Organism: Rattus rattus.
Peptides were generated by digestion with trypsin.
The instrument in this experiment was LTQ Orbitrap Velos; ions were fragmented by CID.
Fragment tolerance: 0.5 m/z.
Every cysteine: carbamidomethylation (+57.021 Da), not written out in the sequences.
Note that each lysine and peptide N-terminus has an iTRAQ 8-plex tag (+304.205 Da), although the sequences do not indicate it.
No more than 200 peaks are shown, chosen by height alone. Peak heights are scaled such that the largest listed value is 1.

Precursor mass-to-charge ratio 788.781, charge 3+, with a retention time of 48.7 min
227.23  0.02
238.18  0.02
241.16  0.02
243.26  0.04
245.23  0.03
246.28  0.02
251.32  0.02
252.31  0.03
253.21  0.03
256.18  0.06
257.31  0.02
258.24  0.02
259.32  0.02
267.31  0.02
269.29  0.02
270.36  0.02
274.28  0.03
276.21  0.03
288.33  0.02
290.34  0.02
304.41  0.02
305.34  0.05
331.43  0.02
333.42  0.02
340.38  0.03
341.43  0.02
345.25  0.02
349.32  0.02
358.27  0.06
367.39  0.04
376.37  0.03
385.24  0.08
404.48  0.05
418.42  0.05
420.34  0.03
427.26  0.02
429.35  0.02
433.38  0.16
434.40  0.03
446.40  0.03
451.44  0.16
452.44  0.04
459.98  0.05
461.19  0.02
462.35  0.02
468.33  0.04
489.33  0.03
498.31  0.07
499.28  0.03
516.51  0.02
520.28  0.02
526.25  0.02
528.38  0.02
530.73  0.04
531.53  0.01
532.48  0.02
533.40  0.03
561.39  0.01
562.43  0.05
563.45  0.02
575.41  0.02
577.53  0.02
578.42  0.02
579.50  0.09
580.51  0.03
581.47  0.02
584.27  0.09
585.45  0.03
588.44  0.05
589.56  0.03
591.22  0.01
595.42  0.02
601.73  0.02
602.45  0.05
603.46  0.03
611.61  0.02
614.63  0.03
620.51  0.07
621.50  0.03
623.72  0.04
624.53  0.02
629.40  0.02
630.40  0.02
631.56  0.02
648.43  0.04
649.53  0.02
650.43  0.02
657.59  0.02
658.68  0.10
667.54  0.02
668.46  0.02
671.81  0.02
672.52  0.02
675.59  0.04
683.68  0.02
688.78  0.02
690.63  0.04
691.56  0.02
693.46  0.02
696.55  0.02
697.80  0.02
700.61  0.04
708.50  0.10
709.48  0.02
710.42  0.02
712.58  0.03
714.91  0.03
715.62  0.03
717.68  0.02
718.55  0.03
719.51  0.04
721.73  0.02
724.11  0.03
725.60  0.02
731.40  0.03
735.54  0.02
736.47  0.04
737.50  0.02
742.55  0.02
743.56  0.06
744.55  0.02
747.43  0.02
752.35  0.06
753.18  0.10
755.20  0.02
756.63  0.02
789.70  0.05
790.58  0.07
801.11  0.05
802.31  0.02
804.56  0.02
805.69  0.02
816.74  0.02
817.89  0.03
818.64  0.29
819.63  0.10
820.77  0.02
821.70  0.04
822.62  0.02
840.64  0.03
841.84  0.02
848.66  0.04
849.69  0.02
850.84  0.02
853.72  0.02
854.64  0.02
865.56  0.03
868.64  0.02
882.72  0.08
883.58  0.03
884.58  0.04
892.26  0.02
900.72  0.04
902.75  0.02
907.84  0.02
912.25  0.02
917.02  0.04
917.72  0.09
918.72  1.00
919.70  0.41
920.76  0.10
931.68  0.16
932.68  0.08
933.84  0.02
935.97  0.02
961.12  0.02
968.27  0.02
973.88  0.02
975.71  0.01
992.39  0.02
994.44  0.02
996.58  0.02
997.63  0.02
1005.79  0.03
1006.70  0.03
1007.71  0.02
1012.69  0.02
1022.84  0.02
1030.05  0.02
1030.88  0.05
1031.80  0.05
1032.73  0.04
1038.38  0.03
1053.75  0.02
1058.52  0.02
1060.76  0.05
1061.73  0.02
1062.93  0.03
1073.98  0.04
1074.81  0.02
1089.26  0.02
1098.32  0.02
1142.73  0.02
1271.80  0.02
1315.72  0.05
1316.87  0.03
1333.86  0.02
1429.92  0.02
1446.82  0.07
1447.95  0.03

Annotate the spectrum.
433.38 b1, 451.44 y1, 452.44 y1 M+1, 579.50 y2, 580.51 y2 M+1, 620.51 a3, 648.43 b3, 658.68 b10-H2O 2+, 708.50 y3, 709.48 y3 M+1, 719.51 b4, 818.64 b5, 819.63 b5 M+1, 821.70 y4, 822.62 y4 M+1, 918.72 y5, 919.70 y5 M+1, 931.68 b6, 932.68 b6 M+1, 1060.76 b7, 1061.73 b7 M+1, 1446.82 b11, 1447.95 b11 M+1

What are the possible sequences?
QSQAVIEDASLPLEQK
Posterior probability: 99%
Lower-ranked matches: -

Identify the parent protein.
IQ motif containing GTPase activating protein 2 (Iqgap2, A0A8I6AM38, Rattus norvegicus), residues 1355 to 1370.

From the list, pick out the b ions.
b1, b3, b4, b5, b6, b7 and b11.

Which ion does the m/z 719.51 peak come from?
m/z 719.51 = b4; the first 4 residues (QSQA), charge 1+.

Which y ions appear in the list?
y1, y2, y3, y4 and y5.